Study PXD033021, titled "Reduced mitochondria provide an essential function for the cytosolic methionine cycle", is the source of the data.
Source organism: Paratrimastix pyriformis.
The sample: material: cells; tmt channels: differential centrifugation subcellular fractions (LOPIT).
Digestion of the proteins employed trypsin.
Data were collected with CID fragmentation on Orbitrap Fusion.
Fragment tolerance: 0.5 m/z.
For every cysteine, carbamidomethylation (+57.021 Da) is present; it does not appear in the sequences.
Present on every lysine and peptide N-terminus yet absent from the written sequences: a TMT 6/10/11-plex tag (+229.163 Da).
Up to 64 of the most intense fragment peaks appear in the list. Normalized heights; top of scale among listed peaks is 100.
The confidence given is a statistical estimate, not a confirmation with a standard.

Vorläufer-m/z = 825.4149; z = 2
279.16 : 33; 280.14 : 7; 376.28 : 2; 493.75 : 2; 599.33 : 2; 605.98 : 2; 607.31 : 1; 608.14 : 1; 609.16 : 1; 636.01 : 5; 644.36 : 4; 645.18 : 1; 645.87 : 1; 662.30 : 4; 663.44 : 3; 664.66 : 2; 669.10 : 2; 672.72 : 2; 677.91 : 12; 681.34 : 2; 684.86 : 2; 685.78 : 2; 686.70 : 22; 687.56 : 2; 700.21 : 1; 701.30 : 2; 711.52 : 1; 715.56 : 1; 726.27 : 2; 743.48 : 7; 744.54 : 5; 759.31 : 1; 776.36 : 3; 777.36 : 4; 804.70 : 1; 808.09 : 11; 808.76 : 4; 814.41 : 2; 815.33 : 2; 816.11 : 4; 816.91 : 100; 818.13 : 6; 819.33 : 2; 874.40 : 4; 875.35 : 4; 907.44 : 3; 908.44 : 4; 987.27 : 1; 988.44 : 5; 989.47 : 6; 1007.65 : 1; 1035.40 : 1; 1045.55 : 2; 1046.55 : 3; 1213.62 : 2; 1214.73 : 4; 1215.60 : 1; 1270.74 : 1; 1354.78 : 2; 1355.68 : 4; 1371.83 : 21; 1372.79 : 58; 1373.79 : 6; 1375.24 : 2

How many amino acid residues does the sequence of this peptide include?
Peptide length = 13 residues.

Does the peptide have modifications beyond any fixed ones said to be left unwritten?
No modification to report.

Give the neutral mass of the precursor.
(m/z − 1.00728) × 2 = 1648.815 Da.

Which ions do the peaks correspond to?
279.16: y2+, 662.30: y7+, 776.36: y8+, 907.44: y9+, 743.48: b4+, 874.40: b5+, 1045.55: b7+, 1371.83: b11+, 989.47: y10-NH3+, 1354.78: b11-NH3+

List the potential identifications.
WDIVMNGPAGTPY
Est. probability: 0.99